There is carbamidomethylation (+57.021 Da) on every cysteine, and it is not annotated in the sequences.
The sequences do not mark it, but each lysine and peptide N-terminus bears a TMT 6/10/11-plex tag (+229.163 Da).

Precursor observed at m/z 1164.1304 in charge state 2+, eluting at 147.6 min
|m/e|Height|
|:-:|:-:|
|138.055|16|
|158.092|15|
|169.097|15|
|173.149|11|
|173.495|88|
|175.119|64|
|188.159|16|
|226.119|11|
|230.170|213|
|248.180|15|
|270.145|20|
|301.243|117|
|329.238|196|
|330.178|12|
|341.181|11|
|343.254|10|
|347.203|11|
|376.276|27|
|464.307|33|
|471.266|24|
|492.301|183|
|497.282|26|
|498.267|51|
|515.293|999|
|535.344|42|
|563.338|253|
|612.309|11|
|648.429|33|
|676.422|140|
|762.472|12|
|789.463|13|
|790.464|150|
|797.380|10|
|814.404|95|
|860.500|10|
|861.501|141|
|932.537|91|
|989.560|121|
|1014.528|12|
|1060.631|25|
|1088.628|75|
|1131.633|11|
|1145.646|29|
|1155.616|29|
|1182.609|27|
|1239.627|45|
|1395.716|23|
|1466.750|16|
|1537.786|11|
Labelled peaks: 175.119 [y1+]; 347.203 [y3+]; 515.293 [y5+]; 814.404 [y8+]; 1014.528 [y10+]; 1182.609 [y12+]; 1239.627 [y13+]; 1395.716 [y15+]; 1466.750 [y16+]; 1537.786 [y17+]; 329.238 [b1+]; 492.301 [b2+]; 563.338 [b3+]; 676.422 [b4+]; 790.464 [b5+]; 861.501 [b6+]; 932.537 [b7+]; 989.560 [b8+]; 1088.628 [b9+]; 1145.646 [b10+]; 158.092 [y1-NH3+]; 330.178 [y3-NH3+]; 497.282 [y5-H2O+]; 498.267 [y5-NH3+]; 612.309 [y6-H2O+]; 797.380 [y8-NH3+]; 301.243 [a1+]; 464.307 [a2+]; 535.344 [a3+]; 648.429 [a4+]; 762.472 [a5+]; 1060.631 [a9+]; 1155.616 [parent-NH3++]; 169.097 [int PA]; 226.119 [int GPA]; 270.145 [int PAT]; 341.181 [int PATA]; 230.170 [tag ion]
Peptide: VYAINAAGVGPASLPSDPATAR [confident, 99%]
Modified residues: only the fixed ones
Elemental formula: C100[13C]4H168N27[15N]O32
Explained intensity: 93%
Cleavages seen: 15 of 21
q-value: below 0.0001
Observed mass: 2326.246 Da
Order taken from the database: P11-A12, S13-L14, P15-D17, P18-A19, T20-A21

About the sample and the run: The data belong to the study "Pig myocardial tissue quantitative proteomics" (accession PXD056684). Taxon: Sus scrofa domesticus. Recorded for this sample: strain: Large White; material: myocardial tissue. The peptides result from digestion with trypsin. Recorded with HCD fragmentation (instrument: Orbitrap Fusion).